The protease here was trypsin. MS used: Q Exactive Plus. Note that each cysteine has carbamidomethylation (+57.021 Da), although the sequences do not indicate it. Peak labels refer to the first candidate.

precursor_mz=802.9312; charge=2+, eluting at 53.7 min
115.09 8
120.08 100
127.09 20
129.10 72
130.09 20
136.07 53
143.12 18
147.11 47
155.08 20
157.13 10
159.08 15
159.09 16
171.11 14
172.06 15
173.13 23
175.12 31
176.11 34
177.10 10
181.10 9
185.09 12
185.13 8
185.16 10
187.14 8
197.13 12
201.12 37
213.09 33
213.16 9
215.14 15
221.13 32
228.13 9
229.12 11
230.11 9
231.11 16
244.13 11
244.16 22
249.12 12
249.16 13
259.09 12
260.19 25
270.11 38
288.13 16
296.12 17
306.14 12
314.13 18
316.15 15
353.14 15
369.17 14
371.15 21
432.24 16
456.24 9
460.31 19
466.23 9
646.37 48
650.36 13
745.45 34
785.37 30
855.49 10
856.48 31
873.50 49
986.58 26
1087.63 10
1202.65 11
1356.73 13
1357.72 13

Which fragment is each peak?
147.11: y1
260.19: y2
460.31: y4
646.37: y6
745.45: y7
873.50: y8
986.58: y9
1087.63: y10
1202.65: y11
650.36: y12^2+
1356.73: y13
249.12: b2
306.14: b3
129.10: y1-H2O
130.09: y1-NH3
855.49: y8-H2O
856.48: y8-NH3
231.11: b2-H2O
288.13: b3-H2O
221.13: a2
127.09: internal-GP-CO
155.08: internal-GP
159.08: internal-TG
173.13: internal-TV-CO
185.09: internal-PD-CO
185.16: internal-VL-CO
187.14: internal-TI-CO
197.13: internal-TI-H2O
201.12: internal-TV
213.09: internal-PD
213.16: internal-VL
215.14: internal-TI
228.13: internal-QV
270.11: internal-GPD
296.12: internal-PDT-H2O
314.13: internal-PDT
371.15: internal-TGPD
120.08: imm(F)

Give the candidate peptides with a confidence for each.
FTGPDTIQVGETVLK
Chance of being right: 99%
Competing matches: none close

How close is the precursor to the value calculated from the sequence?
Error in ppm: +1.3 (calculated m/z 802.9301).